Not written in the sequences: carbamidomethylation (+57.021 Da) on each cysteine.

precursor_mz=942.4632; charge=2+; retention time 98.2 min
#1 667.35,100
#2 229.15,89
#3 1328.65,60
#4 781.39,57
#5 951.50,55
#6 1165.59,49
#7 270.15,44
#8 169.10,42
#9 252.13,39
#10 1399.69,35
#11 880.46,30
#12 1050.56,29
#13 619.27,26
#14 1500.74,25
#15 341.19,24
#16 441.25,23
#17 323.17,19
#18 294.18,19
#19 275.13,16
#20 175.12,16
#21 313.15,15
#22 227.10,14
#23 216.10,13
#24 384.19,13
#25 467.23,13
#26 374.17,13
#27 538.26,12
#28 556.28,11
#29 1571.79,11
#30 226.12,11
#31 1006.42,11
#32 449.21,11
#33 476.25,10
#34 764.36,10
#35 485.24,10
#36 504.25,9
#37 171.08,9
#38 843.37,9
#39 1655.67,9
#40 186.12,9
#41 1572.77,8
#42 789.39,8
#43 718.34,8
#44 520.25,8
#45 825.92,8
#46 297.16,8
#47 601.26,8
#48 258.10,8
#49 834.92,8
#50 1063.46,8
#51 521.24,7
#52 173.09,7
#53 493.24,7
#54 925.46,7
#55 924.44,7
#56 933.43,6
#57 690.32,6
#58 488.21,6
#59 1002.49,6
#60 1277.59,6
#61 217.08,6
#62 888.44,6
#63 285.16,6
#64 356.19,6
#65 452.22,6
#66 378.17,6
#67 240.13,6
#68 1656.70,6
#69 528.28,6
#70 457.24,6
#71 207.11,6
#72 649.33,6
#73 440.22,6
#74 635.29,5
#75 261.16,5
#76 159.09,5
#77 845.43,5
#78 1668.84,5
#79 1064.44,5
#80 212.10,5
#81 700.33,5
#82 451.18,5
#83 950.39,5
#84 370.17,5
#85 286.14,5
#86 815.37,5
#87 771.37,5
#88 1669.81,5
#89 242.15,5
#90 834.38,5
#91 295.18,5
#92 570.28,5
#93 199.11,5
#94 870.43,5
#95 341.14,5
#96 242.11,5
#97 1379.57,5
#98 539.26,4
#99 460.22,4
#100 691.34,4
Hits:
1. SGAPATAYDVAVNPEFFK, probability 0.99
Modified residues: none | Formula: C87H126N20O27 | Calculated mass: 1882.9101 Da | Precursor mass error: +0.9 ppm | Matched intensity: 66% | Protein match: PIH1 domain-containing protein 1 (A0A8R2AN44) | Protein positions: 114-131 | Taxon: Bombyx mori | Observed mass: 1882.912 Da
Ions assigned: 169.10 int AP, 173.09 int AT, 199.11 int PE-CO, 212.10 int NP, 216.10 b3, 226.12 int GAP, 227.10 int PE, 240.13 int APA, 252.13 int PAT-H2O, 270.15 int PAT, 285.16 a4, 286.14 int DVA, 294.18 y2, 297.16 int GAPA, 313.15 b4, 356.19 a5, 374.17 int PEF, 384.19 b5, 440.22 int VNPE, 441.25 y3, 451.18 int TAYD, 457.24 a6, 467.23 b6-H2O, 485.24 b6, 488.21 int NPEF, 504.25 int PATAY, 521.24 int PEFF, 528.28 a7, 538.26 b7-H2O, 556.28 b7, 619.27 int PATAYD, 649.33 y5-H2O, 667.35 y5, 764.36 y6-NH3, 781.39 y6, 834.92 y15++, 870.43 y16++, 880.46 y7, 933.43 b10, 951.50 y8, 1050.56 y9, 1165.59 y10, 1328.65 y11, 1399.69 y12, 1500.74 y13, 1571.79 y14, 1668.84 y15

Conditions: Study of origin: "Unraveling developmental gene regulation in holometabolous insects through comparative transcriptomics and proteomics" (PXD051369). The sample was obtained from Bombyx mori. The protease used was trypsin. The measurements used Orbitrap Exploris 480 as the mass spectrometer and HCD for fragmentation.